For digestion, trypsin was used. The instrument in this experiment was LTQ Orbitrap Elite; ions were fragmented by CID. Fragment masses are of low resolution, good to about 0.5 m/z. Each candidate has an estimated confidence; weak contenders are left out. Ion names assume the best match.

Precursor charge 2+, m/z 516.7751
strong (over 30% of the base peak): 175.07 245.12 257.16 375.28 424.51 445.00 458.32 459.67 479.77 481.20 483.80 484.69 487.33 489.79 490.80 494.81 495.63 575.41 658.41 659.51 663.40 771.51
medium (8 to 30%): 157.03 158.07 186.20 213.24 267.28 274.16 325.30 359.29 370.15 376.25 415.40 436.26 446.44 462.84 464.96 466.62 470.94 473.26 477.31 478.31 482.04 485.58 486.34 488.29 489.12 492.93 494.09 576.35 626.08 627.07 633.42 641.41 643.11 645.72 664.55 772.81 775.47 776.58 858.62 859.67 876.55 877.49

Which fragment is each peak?
175.07 is y1 +R; 375.28 is y3 +LS; 575.41 is y5 +AE; 775.47 is y7 +AE; 876.55 is y8 +T; 458.32 is b4; 658.41 is b6 +AE; 771.51 is b7 +L; 486.34 is y4-18; 641.41 is b6-17; 376.25 is y3 13C; 576.35 is y5 13C; 659.51 is b6 13C; 776.58 is y7 13C; 877.49 is y8 13C

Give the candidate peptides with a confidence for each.
#1 RTAEAELSR (0.99)

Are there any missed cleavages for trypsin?
The count is 1, after R1.

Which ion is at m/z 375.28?
The peak at m/z 375.28 comes from y3, that is, the last 3 residues (LSR), charge 1+.